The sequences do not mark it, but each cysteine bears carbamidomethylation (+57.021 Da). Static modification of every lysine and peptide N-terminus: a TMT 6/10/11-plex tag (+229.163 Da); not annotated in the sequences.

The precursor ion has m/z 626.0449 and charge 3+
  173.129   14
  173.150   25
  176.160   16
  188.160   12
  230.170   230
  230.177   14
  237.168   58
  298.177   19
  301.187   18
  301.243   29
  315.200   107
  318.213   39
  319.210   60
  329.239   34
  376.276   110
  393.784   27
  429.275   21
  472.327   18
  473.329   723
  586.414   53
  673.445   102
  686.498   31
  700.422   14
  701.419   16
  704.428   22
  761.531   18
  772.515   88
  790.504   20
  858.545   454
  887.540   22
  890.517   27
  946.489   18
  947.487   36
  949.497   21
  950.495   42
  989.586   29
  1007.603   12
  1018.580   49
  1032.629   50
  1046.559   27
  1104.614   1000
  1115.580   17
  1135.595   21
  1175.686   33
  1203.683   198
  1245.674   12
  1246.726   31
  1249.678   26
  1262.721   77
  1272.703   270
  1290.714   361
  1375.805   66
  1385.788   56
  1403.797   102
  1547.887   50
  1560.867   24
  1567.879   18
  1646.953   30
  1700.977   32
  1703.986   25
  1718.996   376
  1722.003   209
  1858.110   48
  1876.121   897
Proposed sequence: VKGDMDVSLPK [99%]
Modifications: only the fixed ones | Chemical formula: C75[13C]12H149N16[15N]3O23S | Calculated mass: 1875.1108 Da | Intensity explained: 77% | Bond coverage: 9 of 10 | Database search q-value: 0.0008 | Protein match: Neuroblast differentiation-associated protein AHNAK (AHNAK, Q09666)
Peak assignments:
- 1104.614: b6
- 1876.121: precursor
- 473.329: y2
- 858.545: b4
- 1290.714: b8
- 1272.703: b8-H2O
- 230.170: whole tag
- 1203.683: b7
- 376.276: y1
- 673.445: y4
- 1403.797: b9
- 772.515: y5
- 1262.721: a8
- 1375.805: a9
- 237.168: y2²⁺
- 1385.788: b9-H2O
- 586.414: y3
- 1547.887: y10
- 1018.580: y7
- 329.239: b1
- 1175.686: a7
- 686.498: b2
- 989.586: b5
- 301.243: a1
- 887.540: y6
- 298.177: SLP internal

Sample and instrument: The sample was prepared from Homo sapiens. Conditions of this sample: material: esophageal biopsy; multiplexed: Barrett's esophagus, paired adjacent normal and non-Barrett's control biopsies. For digestion, trypsin was used. Mass spectrometer used: Q Exactive HF-X. Multiply charged fragments may be listed at their singly charged m/z, since the data were charge-deconvoluted.